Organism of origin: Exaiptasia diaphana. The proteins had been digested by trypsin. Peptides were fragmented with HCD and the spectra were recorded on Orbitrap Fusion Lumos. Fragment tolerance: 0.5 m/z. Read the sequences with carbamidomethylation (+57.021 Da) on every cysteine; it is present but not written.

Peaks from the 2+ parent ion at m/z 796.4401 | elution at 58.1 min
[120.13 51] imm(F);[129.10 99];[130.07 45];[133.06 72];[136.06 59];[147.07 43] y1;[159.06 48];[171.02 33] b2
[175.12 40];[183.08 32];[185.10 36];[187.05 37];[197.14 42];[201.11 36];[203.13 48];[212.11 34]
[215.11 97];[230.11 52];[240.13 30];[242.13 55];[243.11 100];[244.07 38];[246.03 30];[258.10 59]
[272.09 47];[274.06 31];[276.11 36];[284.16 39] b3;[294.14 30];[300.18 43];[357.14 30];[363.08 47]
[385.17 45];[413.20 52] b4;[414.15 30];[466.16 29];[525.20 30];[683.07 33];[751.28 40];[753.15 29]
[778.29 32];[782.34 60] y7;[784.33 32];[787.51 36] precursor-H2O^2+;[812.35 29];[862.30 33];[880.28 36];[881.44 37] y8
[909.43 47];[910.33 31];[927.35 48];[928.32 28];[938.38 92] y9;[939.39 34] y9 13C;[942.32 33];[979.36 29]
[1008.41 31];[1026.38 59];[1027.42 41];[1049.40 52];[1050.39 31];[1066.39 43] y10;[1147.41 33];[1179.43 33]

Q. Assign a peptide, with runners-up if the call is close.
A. LGLEIQGVSGTDFKK - 0.98

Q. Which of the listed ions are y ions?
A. y1, y7, y8, y9 and y10.